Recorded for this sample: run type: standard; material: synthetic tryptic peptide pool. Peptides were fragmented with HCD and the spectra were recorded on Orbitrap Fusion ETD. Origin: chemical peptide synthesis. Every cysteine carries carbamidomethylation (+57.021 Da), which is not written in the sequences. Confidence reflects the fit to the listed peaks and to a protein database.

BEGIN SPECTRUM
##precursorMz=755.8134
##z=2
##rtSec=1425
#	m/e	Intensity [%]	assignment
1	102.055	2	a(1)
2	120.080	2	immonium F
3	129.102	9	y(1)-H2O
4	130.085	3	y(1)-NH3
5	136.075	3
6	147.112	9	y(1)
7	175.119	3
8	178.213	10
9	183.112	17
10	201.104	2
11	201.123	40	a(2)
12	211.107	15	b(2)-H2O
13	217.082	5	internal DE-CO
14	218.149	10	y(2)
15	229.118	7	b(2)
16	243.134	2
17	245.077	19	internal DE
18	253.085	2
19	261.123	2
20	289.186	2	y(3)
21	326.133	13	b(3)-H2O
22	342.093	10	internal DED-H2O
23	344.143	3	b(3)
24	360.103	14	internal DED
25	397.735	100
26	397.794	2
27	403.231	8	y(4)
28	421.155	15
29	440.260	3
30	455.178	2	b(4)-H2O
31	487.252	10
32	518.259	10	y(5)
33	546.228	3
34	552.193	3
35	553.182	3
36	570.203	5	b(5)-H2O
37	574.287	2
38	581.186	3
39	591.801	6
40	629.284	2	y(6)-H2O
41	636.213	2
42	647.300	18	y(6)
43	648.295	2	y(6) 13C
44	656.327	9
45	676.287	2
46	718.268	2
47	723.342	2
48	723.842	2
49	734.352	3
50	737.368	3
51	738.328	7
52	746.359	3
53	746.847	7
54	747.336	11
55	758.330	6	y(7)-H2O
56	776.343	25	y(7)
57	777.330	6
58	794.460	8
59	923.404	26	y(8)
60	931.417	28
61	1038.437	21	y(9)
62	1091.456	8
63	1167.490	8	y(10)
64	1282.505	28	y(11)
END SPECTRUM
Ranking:
- EVDEDFEEDNAAK, probability 0.99
PTMs: none
Calculated mass: 1509.6107 Da
Precursor error: +1.0 ppm
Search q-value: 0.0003
Residues whose order the peaks leave open: E1-V2